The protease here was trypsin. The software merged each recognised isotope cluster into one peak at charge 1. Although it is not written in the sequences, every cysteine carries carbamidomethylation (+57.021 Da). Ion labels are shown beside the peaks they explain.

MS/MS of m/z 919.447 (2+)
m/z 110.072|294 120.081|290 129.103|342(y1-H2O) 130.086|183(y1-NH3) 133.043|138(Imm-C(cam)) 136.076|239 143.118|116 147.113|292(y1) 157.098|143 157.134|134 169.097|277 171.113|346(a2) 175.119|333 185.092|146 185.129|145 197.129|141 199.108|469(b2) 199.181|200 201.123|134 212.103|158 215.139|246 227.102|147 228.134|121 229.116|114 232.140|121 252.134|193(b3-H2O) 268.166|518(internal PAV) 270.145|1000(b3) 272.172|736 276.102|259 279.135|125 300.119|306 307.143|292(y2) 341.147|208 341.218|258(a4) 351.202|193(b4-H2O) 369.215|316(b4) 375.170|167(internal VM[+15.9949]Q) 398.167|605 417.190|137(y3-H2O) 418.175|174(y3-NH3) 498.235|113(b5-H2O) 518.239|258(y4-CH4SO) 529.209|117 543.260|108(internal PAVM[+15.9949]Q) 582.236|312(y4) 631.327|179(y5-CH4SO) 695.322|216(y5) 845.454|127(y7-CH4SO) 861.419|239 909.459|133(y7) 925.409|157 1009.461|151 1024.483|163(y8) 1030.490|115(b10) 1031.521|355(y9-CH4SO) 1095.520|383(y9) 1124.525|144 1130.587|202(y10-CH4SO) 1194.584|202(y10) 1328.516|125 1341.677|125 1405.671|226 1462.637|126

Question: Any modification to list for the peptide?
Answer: Yes, the peptide bears oxidation on M5 and oxidation on M13.

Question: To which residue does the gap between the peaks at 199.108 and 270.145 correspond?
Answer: The spacing comes out at 71.037. That corresponds to alanine (A), residue mass 71.037.

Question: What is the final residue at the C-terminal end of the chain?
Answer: K (lysine).

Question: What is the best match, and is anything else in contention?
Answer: {"TPAVM[+15.9949]QVADTLLM[+15.9949]QCK": "99%"}

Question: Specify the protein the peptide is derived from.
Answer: Integrator complex subunit 1 isoform X1 (LOC118275732, A0A9R0EVC6, Spodoptera frugiperda), residues 1345 to 1360 (not unique: other genes encoding it, 1).